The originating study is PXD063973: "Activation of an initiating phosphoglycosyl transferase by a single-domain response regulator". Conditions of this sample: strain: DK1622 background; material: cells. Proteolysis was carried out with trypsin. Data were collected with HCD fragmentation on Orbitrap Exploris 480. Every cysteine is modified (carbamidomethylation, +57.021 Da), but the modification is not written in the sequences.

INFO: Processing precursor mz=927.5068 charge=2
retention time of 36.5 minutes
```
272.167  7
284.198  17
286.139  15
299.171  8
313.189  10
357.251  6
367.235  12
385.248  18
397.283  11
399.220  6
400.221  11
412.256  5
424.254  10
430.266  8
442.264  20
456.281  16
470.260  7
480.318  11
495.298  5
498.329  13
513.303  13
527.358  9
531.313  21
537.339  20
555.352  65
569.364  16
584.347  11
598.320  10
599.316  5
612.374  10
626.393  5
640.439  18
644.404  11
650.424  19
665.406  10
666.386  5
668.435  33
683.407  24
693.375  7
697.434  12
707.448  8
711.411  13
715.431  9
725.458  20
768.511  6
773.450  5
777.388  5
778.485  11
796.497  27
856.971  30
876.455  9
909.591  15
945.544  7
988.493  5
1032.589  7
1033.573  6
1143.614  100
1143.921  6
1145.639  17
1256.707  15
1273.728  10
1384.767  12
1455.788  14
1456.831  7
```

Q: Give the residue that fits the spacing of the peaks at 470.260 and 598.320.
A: Measured gap 128.060 versus residue mass 128.059: a match to glutamine (Q).

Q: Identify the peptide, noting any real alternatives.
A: GLDIAQLPAVVNYDLPR
Confidence in the match: 99%

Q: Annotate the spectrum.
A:
272.167: y2
286.139: b3
313.189: internal-IAQ
367.235: internal-PAVV
399.220: b4
442.264: a5
470.260: b5
598.320: b6
683.407: a7
711.411: b7
777.388: y6
876.455: y7
1143.614: y10
1256.707: y11
1384.767: y12
1455.788: y13